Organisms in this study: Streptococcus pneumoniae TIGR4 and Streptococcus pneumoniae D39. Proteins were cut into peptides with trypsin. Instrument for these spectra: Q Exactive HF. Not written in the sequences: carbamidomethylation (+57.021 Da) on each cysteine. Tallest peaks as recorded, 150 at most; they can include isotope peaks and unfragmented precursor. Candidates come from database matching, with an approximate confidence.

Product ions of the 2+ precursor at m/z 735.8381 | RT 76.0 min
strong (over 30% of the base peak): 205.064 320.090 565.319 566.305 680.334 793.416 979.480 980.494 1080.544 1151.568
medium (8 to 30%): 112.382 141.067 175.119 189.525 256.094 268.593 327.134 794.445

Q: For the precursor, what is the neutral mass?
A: It is 1469.662 Da, since (m/z − 1.00728) × 2 gives that value.

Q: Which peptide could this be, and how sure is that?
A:
1) M[Oxidation]GDATWLDYLNR 0.99

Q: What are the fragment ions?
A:
793.416 → y6+
205.064 → b2+
680.334 → y5+
320.090 → b3+
1080.544 → y8+
1151.568 → y9+
256.094 → b3-CH4SO+
175.119 → y1+
141.067 → b2-CH4SO+

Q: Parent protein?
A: Penicillin-binding protein 2x (pbpX, P14677, Streptococcus pneumoniae), residues 407 to 418.

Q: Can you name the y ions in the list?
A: y1, y5, y6, y8 and y9.

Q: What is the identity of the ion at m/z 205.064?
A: The ion b2+ gives the peak at m/z 205.064; it corresponds to the first 2 residues (MG), charge 1+.